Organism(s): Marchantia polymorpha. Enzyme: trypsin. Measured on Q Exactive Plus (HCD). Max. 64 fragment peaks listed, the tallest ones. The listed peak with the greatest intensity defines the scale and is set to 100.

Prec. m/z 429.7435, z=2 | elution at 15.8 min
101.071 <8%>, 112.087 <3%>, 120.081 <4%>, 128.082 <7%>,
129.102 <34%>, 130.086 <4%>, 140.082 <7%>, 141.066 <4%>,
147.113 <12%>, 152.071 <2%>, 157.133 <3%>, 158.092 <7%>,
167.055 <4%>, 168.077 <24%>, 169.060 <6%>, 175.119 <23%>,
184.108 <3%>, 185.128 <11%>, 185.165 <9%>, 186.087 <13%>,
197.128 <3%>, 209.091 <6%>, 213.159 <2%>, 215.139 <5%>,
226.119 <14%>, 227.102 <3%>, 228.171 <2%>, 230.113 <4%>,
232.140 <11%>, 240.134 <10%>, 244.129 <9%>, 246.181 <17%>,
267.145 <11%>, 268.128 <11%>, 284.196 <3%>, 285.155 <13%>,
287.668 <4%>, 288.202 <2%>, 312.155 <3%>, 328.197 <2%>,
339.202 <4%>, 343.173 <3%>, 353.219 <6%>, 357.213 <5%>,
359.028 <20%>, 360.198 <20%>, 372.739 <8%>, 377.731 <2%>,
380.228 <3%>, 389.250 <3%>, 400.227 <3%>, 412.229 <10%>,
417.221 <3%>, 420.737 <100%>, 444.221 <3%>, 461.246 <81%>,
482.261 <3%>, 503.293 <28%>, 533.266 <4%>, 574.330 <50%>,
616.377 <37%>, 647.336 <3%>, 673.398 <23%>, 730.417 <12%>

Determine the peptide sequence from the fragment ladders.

The precursor at m/z 429.7435 with charge 2+ has a neutral mass of 857.472 Da.

From the C-terminus, the y series, with water plus one proton (19.018) as its origin:
y1 175.119: +156.101 = R
y2 232.140: +57.021 = G
y3 360.198: +128.058 = Q
y4 461.246: +101.048 = T
y5 574.330: +113.084 = L/I
y6 673.398: +99.068 = V
y7 730.417: +57.019 = G
Beyond the last y ion, up to the whole peptide (MH+): 128.06 = Q

The b ions, taken from the N-terminus, build up from a proton (1.007):
b2 186.087: +185.080 = maybe A + N, or G + Q; order not shown
b3 285.155: +99.068 = V

matched_peptide = QGVITQGR; calculated_mass = 857.472 Da. Telling L from I takes more than these masses.

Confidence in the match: 99%
Peak assignments: {"101.071": "a1", "112.087": "Imm-R-NH3", "158.092": "a2", "168.077": "b2-H2O", "169.060": "b2-NH3", "175.119": "y1", "185.165": "internal VI-CO", "186.087": "b2", "197.128": "internal IT-H2O", "213.159": "internal VI", "215.139": "internal IT", "230.113": "internal TQ", "232.140": "y2", "267.145": "b3-H2O", "268.128": "b3-NH3", "285.155": "b3", "287.668": "y5²⁺", "328.197": "y6-H2O²⁺", "343.173": "y3-NH3", "360.198": "y3", "380.228": "b4-H2O", "420.737": "parent-H2O²⁺", "444.221": "y4-NH3", "461.246": "y4", "482.261": "b5-NH3", "574.330": "y5", "673.398": "y6", "730.417": "y7"}